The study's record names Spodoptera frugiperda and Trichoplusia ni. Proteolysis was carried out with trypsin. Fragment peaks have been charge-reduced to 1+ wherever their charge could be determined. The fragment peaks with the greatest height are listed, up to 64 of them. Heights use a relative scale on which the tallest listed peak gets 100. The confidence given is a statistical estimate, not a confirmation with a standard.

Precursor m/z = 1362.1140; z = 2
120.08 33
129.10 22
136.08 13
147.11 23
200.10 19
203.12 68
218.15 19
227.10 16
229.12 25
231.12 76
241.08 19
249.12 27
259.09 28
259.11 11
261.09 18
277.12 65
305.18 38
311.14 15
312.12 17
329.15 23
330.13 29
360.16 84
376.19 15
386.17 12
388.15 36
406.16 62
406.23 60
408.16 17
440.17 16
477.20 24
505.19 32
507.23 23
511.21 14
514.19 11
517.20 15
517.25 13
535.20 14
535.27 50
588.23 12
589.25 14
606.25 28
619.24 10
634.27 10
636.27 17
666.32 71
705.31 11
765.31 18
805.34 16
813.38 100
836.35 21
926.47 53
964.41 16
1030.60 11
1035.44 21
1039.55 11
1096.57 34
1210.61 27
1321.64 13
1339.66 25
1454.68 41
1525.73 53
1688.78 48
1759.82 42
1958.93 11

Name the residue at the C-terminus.
Lysine, i.e. K.

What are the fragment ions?
| m/z | ion |
|---|---|
| 147.11 | y(1) +K |
| 218.15 | y(2) +A |
| 305.18 | y(3) +S |
| 406.23 | y(4) +T |
| 535.27 | y(5) +E |
| 666.32 | y(6) +M |
| 813.38 | y(7) +F |
| 926.47 | y(8) +L |
| 1039.55 | y(9) +L |
| 1096.57 | y(10) +G |
| 1210.61 | y(11) +N |
| 1339.66 | y(12) +E |
| 1454.68 | y(13) +D |
| 1525.73 | y(14) +A |
| 1688.78 | y(15) +Y |
| 1759.82 | y(16) +A |
| 1958.93 | y(18) +AQ |
| 231.12 | b(2) +MV |
| 360.16 | b(3) +E |
| 507.23 | b(4) +F |
| 636.27 | b(5) +E |
| 765.31 | b(6) +E |
| 836.35 | b(7) +A |
| 964.41 | b(8) +Q |
| 1035.44 | b(9) +A |
| 129.10 | y(1)-H2O |
| 1321.64 | y(12)-H2O |
| 203.12 | a(2) |
| 200.10 | int(AQ) |
| 229.12 | int(VE) |
| 249.12 | int(EF-CO) |
| 261.09 | int(ME) |
| 277.12 | int(EF) |
| 311.14 | int(EAQ-H2O) |
| 312.12 | int(EEA-H2O) |
| 329.15 | int(EAQ) |
| 330.13 | int(EEA) |
| 376.19 | int(VEF) |
| 388.15 | int(EFE-H2O) |
| 406.16 | int(EFE) |
| 408.16 | int(FME) |
| 477.20 | int(FEEA) |
| 535.20 | int(EFEE) |
| 120.08 | imm. F |
| 136.08 | imm. Y |

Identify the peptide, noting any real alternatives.
MVEFEEAQAYADENGLLFMETSAK (99%)

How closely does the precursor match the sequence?
Since the calculated m/z is 1362.1144, the error works out to -0.3 ppm.